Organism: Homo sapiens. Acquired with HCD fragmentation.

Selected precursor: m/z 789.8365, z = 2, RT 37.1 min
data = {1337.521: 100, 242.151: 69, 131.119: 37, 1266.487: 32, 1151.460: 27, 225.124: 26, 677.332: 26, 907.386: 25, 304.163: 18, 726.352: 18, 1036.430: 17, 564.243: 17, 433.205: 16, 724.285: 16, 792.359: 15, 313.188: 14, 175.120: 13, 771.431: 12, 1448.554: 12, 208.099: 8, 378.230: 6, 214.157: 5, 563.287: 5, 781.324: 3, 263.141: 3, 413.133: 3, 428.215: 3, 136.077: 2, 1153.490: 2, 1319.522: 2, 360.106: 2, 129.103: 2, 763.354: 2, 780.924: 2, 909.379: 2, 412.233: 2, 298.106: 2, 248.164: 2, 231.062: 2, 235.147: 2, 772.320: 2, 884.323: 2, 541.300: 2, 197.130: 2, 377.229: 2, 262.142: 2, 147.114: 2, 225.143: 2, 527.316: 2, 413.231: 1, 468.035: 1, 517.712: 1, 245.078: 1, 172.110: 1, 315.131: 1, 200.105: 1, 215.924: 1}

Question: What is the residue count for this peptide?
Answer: Residue count: 13.

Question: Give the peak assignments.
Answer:
| m/z | ion |
|---|---|
| 1337.521 | y(11) |
| 242.151 | b(2) |
| 1266.487 | y(10) |
| 1151.460 | y(9) |
| 225.124 | b(2)-17 |
| 677.332 | y(5) |
| 907.386 | y(7) |
| 304.163 | y(2) |
| 1036.430 | y(8) |
| 564.243 | y(4) |
| 433.205 | y(3) |
| 724.285 | y(12)-18^2 |
| 792.359 | y(6) |
| 313.188 | b(3) |
| 175.120 | y(1) |
| 1448.554 | y(12)-17 |
| 214.157 | a(2) |
| 781.324 | prec-17^2 |
| 428.215 | b(4) |
| 1319.522 | y(11)-18 |
| 360.106 | internal DDE |
| 231.062 | internal DD |
| 884.323 | b(8)-18 |
| 245.078 | internal DE |
| 172.110 | internal QA-28 |
| 315.131 | internal QAD |
| 200.105 | internal QA |

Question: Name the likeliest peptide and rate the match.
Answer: LQADDEDDLMEER, 99%

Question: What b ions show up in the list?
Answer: b2, b3 and b4.

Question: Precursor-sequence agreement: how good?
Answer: The mass error is +4.4 ppm, as the calculated m/z is 789.8330.

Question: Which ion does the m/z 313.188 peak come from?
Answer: m/z 313.188 is identified as b(3), representing the first 3 residues (LQA), charge 1+.

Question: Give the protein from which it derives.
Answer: DDB1- and CUL4-associated factor 1 (DCAF1, Q9Y4B6), residues 1313 to 1325.